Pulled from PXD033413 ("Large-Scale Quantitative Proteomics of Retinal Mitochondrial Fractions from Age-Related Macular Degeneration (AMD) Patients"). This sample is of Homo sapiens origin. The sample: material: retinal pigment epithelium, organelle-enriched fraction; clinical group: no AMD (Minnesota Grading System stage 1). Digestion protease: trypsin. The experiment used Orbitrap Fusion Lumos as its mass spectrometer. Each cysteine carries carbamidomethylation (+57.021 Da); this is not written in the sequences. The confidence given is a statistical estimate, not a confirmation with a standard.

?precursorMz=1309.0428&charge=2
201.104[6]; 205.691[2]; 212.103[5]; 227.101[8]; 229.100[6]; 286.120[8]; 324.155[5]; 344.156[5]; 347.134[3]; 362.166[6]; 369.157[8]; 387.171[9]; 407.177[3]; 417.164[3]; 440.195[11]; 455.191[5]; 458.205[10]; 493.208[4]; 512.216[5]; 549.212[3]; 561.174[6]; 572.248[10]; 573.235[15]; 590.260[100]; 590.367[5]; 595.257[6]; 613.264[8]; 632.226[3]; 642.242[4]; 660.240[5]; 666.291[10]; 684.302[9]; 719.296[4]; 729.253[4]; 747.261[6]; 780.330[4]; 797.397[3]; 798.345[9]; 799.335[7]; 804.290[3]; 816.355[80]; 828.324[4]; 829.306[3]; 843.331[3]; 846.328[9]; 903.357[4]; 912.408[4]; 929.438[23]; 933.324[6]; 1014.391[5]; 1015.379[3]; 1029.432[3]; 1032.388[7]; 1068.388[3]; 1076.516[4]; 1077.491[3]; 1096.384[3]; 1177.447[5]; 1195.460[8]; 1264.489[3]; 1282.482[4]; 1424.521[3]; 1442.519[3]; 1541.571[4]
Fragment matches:
362.17	y4
493.21	y5
590.26	y6
719.30	y7
816.36	y8
929.44	y9
1076.52	y10
417.16	b4
660.24	b6
846.33	b7
903.36	b8
1032.39	b9
1195.46	b10
1282.48	b11
1442.52	b12
1541.57	b13
344.16	y4-H2O
572.25	y6-H2O
573.24	y6-NH3
798.35	y8-H2O
799.34	y8-NH3
912.41	y9-NH3
642.24	b6-H2O
828.32	b7-H2O
829.31	b7-NH3
1014.39	b9-H2O
1015.38	b9-NH3
1177.45	b10-H2O
1264.49	b11-H2O
1424.52	b12-H2O
201.10	int PM-CO
227.10	int PE
229.10	int PM
286.12	int PMG
324.16	int PEP
387.17	int PMGT
407.18	int CVF
458.21	int PMGTA
512.22	int PEPMG
613.26	int PEPMGT
Match: VDSDDQWGEYSCVFLPEPMGTAN
Assignment confidence: 99%
Mods: only the fixed ones; Matched intensity: 78%; Bonds covered: 15 of 22; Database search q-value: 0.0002; Taxon: Homo sapiens; Precursor neutral mass: 2616.071 Da; Order taken from the database: V1-D4, D5-Q6, G20-N23